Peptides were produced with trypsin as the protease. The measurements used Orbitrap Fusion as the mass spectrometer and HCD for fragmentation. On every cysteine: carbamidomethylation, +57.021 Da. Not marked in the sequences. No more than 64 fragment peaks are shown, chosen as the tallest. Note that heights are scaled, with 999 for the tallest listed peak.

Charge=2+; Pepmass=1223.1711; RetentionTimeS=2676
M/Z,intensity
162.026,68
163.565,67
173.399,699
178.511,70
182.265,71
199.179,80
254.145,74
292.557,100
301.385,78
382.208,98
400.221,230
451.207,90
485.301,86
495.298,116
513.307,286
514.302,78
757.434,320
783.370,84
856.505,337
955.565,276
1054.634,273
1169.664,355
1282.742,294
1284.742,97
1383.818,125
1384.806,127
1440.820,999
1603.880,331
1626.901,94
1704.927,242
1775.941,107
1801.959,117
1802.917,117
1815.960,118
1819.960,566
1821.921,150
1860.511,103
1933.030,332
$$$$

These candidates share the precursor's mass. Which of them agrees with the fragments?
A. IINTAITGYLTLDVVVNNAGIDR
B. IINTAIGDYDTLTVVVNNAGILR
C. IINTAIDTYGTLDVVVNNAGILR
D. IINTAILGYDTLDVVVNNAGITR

Choose C, IINTAIDTYGTLDVVVNNAGILR. Tally of matched b and y ions: 3 for A, 7 for B, 13 for C and 3 for D.

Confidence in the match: 99%
Explained peaks: {"a2+": 199.179, "internal INTA": 400.221, "b5-H2O+": 495.298, "b5+": 513.307, "y7+": 757.434, "y8+": 856.505, "y9+": 955.565, "y10+": 1054.634, "y11+": 1169.664, "y12+": 1282.742, "y13+": 1383.818, "y14+": 1440.820, "y15+": 1603.880, "y16+": 1704.927, "y17-H2O+": 1801.959, "y17-NH3+": 1802.917, "y17+": 1819.960, "y18+": 1933.030}